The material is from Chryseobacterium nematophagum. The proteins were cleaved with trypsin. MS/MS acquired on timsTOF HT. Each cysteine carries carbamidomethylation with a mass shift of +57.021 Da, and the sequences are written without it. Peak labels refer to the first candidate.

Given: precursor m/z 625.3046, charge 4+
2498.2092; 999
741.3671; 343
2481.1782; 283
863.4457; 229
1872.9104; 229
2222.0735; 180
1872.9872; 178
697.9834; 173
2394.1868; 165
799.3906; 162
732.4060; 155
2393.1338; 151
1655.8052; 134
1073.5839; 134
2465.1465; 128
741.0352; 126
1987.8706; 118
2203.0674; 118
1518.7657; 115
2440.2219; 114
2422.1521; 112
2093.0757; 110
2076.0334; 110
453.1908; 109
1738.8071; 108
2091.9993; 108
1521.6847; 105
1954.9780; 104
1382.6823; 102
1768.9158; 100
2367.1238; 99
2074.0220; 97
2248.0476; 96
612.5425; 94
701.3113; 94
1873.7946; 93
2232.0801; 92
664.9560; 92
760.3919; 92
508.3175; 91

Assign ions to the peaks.
508.32 -> y4; 732.41 -> y6; 863.45 -> y7; 1073.58 -> y9; 1518.77 -> y13; 1768.92 -> y15; 1954.98 -> y16; 741.04 -> y18+++; 697.98 -> b17+++; 2074.02 -> y17-H2O; 2203.07 -> y18-H2O; 2367.12 -> y19-NH3; 2498.21 -> prec; 453.19 -> int EHW

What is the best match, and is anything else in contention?
NYEHWLHDSDKPIMSHTLFK
Probability correct: 0.99